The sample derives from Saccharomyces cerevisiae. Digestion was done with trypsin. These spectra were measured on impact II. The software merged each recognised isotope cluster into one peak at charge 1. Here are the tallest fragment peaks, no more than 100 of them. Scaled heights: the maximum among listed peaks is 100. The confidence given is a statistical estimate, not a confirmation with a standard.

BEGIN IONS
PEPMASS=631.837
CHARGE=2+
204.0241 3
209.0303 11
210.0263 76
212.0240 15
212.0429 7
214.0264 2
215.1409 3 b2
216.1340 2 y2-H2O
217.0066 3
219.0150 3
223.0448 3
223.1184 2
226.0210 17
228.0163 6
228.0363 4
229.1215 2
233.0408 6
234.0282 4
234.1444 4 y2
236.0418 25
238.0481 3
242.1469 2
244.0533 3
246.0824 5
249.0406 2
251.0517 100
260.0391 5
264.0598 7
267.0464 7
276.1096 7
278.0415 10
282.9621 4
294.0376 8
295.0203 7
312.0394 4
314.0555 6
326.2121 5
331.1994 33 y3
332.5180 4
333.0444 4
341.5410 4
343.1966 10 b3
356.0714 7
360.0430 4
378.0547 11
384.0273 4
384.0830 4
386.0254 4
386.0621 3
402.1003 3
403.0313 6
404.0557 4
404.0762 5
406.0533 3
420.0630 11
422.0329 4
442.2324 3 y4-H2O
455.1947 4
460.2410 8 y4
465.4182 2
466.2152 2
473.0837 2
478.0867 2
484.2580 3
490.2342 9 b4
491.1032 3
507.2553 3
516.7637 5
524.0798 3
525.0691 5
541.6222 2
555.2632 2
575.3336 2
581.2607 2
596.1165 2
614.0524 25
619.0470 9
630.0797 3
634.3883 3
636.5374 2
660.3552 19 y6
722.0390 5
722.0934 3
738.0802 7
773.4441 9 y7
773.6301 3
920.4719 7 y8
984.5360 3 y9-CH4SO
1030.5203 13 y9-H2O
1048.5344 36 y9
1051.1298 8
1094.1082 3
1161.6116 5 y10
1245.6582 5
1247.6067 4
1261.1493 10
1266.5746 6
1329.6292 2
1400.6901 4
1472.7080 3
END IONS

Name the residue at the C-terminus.
Lysine, symbol K.

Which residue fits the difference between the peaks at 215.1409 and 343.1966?
Observed difference: 128.0557. Matching residue: glutamine (Q). Residue mass: 128.0586.

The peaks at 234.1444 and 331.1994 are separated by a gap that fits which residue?
The match is proline (P): gap 97.0550, residue mass 97.0528.

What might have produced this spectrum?
TLQM[+15.9949]LTVEPSK
Confidence: secure

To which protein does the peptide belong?
Vacuolar aminopeptidase 1 (APE1, P14904), residues 14 to 24.

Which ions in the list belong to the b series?
b2, b3 and b4.

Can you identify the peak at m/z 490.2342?
The ion b4 gives the peak at m/z 490.2342; it corresponds to the first 4 residues (TLQM), charge 1+.